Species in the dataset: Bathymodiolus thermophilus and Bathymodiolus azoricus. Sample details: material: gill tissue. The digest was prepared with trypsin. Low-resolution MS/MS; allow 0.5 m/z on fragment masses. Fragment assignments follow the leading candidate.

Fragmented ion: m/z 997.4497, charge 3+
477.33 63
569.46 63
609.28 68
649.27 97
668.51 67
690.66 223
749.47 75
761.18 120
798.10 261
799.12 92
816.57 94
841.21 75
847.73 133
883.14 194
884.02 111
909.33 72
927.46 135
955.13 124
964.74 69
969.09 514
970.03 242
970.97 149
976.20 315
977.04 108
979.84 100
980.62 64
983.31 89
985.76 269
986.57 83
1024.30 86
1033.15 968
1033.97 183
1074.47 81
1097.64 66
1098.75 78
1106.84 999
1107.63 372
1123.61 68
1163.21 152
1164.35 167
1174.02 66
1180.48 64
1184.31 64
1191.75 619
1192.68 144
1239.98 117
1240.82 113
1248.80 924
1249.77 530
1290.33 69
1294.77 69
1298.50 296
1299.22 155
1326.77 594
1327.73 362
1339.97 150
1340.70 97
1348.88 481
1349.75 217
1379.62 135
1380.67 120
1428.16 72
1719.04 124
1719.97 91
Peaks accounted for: {"y9": 927.46, "y10 +F": 1074.47, "y13 +PHA": 1379.62, "y13^2+": 690.66, "y16^2+ +GGT": 798.10, "y17^2+ +V": 847.73, "y18^2+ +A": 883.14, "y20^2+ +GD": 969.09, "y22^2+ +GA": 1033.15, "y23^2+ +F": 1106.84, "y24^2+ +L": 1163.21, "y26^2+ +NG": 1248.80, "y27^2+ +V": 1298.50, "y28^2+ +T": 1348.88, "b9": 983.31, "y23-H2O^2+": 1097.64, "b4-H2O": 477.33, "b6-NH3 or b13^2+": 649.27, "y25^2+ or b25^2+": 1191.75, "y13 isotope": 1380.67}
Match: M(ox)M(ox)TVNGLFGAGDAVGGTPHAFSSGSFTEGR - 0.99
Elemental formula: C127H192N36O44S2 | Mass error: -2.1 ppm | Intensity explained: 51% | Bond coverage: 14 of 29 | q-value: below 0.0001 | Observed mass: 2989.327 Da | Residues whose order the peaks leave open: N5-G6, G11-D12, G15-T17, P18-A20, S22-R30